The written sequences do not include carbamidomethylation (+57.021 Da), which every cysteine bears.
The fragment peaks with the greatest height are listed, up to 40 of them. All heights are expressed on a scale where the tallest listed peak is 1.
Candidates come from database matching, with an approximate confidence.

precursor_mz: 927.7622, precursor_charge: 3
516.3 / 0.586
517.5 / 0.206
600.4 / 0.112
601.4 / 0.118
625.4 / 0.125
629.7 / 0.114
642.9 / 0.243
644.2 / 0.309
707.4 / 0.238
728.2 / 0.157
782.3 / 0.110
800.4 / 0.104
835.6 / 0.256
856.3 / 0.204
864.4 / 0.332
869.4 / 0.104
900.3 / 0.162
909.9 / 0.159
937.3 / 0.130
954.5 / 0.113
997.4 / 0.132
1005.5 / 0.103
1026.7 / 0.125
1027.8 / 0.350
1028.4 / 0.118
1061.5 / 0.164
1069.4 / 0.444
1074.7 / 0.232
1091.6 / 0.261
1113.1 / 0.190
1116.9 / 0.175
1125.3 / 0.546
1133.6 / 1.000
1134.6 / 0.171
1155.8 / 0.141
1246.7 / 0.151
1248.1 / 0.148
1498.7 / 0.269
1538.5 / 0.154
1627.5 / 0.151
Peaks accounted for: 516.3 -> y4, 644.2 -> y5, 900.3 -> y7, 1028.4 -> y8, 642.9 -> y10^2, 707.4 -> y11^2, 835.6 -> y13^2, 1027.8 -> y16^2, 1091.6 -> y17^2, 1155.8 -> y18^2, 728.2 -> b6, 856.3 -> b7, 1005.5 -> b16^2, 1069.4 -> b17^2, 1133.6 -> b18^2, 1246.7 -> b20-18^2, 517.5 -> y4 13C
Call: SQQQQQQQQQQQ(deam)QQQQQQPM(ox)PR
Chance of being right: 0.25
Alternatives: SQQQQQQQQQQQQQ(deam)QQQQPM(ox)PR, probability 0.15; SQQQQQQQQQQQQ(deam)QQQQQPM(ox)PR, probability 0.15; SQQQQQQQQQQ(deam)QQQQQQQPM(ox)PR, probability 0.10
The peaks do not settle the modification site.
Measured neutral mass: 2780.265 Da

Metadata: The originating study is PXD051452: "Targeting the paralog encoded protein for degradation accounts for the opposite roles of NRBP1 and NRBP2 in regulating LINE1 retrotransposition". The sample was prepared from Homo sapiens. Sample details: strain: MCF-7; material: cells; extract: immunoprecipitate, in-gel trypsin digest. The peptides result from digestion with trypsin. Fragments were measured at unit resolution, so match them within 0.5 m/z.